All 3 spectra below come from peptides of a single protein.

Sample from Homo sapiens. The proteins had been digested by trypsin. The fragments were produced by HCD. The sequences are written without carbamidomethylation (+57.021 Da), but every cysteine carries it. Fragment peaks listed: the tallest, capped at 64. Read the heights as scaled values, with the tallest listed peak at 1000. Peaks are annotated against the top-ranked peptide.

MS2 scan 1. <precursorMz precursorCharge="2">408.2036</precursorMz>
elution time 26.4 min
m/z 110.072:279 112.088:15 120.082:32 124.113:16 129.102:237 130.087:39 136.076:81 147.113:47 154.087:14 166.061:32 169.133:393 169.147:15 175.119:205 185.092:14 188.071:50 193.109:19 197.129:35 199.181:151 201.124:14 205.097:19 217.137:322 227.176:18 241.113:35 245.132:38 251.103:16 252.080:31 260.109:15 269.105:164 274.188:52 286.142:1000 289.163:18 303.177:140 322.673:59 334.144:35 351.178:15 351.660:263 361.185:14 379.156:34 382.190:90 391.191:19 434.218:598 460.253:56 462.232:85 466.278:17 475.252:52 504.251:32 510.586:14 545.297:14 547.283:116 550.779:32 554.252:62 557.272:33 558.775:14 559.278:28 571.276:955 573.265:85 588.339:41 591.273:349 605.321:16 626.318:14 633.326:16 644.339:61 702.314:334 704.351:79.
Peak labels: y1 = 175.119 | y2 = 303.177 | y3 = 434.218 | y4 = 571.276 | y4^2 = 286.142 | y5 = 702.314 | y5^2 = 351.660 | b2 = 245.132 | b3 = 382.190 | y4-NH3 = 554.252 | a2 = 217.137 | int. MH-CO = 241.113 | int. MQ = 260.109 | int. MH = 269.105 | immonium H = 110.072 | immonium R-NH3 = 112.088
Likeliest peptide: IMHMQR (confidence 0.98)

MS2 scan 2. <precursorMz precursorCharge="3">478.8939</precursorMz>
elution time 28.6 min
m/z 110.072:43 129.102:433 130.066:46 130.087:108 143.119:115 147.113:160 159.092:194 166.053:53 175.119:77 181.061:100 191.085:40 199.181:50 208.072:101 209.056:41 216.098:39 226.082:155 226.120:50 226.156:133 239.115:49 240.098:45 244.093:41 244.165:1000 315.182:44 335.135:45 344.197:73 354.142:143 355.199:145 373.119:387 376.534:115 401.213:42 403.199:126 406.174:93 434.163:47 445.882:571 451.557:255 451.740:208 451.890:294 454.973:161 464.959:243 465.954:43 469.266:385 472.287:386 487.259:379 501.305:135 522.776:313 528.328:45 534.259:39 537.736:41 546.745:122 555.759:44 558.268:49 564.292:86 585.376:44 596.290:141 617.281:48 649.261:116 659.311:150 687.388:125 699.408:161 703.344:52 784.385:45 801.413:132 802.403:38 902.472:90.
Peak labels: y1 = 147.113 | y2 = 244.165 | y4 = 501.305 | y5 = 687.388 | y5^2 = 344.197 | y6 = 801.413 | y6^2 = 401.213 | y7 = 902.472 | y7^2 = 451.740 | y8^2 = 487.259 | y9^2 = 522.776 | y10^2 = 596.290 | b2 = 244.093 | y1-H2O = 129.102 | y1-NH3 = 130.087 | y2-H2O = 226.156 | y3-H2O = 355.199 | y6-NH3 = 784.385 | y10-CH4SO^2 = 564.292 | b2-H2O = 226.082 | b3-H2O = 373.119 | a2 = 216.098 | int. WK = 315.182 | int. NWKE = 558.268 | immonium W = 159.092
Likeliest peptide: ENM(+15.99)AATNWKEPK (confidence 0.99)

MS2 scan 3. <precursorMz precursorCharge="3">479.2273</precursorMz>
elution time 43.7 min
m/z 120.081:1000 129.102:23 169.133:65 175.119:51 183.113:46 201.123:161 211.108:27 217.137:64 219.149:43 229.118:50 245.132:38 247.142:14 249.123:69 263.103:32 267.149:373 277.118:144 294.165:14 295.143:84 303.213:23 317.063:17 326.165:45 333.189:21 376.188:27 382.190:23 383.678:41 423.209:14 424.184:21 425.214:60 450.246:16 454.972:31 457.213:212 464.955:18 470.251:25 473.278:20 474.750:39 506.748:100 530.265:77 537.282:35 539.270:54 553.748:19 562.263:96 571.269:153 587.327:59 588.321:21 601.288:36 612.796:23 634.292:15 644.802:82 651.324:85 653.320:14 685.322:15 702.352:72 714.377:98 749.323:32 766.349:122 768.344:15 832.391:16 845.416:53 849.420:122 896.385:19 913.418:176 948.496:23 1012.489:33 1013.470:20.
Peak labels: y1 = 175.119 | y2 = 303.213 | y3 = 450.246 | y4 = 537.282 | y5 = 651.324 | y5^2 = 326.165 | y6 = 766.349 | y6^2 = 383.678 | y7 = 913.418 | y7^2 = 457.213 | y8 = 1012.489 | y8^2 = 506.748 | y9^2 = 571.269 | y10^2 = 644.802 | b2 = 295.143 | b3 = 424.184 | y5-CH4SO = 587.327 | y5-NH3 = 634.292 | y5-CH4SO^2 = 294.165 | y6-CH4SO = 702.352 | y6-NH3 = 749.323 | y7-CH4SO = 849.420 | y7-NH3 = 896.385 | y7-CH4SO^2 = 425.214 | y8-CH4SO^2 = 474.750 | y9-CH4SO^2 = 539.270 | y9-H2O^2 = 562.263 | a2 = 267.149 | int. EV-CO = 201.123 | int. EV-H2O = 211.108 | int. VF-CO = 219.149 | int. EV = 229.118 | int. VF = 247.142 | int. FE-CO = 249.123 | int. FD = 263.103 | int. FE = 277.118 | int. FEV = 376.188 | immonium F = 120.081
Likeliest peptide: FFEVFDNSM(+15.99)KR (confidence 0.99)

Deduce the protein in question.
Transformation/transcription domain-associated protein (TRRAP, Q9Y4A5).